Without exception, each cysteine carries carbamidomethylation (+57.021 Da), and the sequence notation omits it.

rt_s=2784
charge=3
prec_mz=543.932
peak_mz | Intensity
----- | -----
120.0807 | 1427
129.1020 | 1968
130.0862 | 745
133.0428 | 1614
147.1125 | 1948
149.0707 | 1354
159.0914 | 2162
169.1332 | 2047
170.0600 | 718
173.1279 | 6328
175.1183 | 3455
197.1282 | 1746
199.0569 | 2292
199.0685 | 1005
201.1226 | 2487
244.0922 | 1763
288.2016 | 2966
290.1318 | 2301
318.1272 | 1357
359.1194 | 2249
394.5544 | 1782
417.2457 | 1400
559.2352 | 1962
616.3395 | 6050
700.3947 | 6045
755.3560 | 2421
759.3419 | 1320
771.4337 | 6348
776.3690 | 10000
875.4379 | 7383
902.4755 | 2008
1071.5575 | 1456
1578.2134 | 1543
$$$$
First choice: SLDQDPVVCAQEIR, 0.99
PTMs: only the fixed ones; Molecular formula: C67H112N20O25S; Monoisotopic mass: 1628.7828 Da; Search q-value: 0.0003; Protein: Heat shock protein 105 kDa (HSPH1, Q0IIM3); Position in protein: 774-787; Species: Bos taurus; Order not shown by the fragments: S1-L2, D3-D5, P6-V7, A10-Q11
Fragment annotation: {"133.0428": "immonium C(cam)", "169.1332": "int. PV-CO", "173.1279": "a2", "175.1183": "y1", "197.1282": "int. PV", "201.1226": "b2", "244.0922": "int. DQ", "288.2016": "y2", "359.1194": "int. DQD", "417.2457": "y3", "559.2352": "b5", "616.3395": "y5", "755.3560": "b7", "759.3419": "y6-NH3", "776.3690": "y6", "875.4379": "y7", "1071.5575": "y9"}

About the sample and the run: Species of origin: Bos taurus. Sample conditions: strain: TBL20 (BL20 infected with Theileria annulata Hissar); material: extracellular vesicles from culture supernatant; treatment: Theileria annulata infection; time: 12 hours conditioning; medium: RPMI with 20% EV-depleted fetal calf serum; extract: ultracentrifugation EV pellet, tryptic digest. The proteins had been digested by trypsin. What were the spectra measured on? Q Exactive.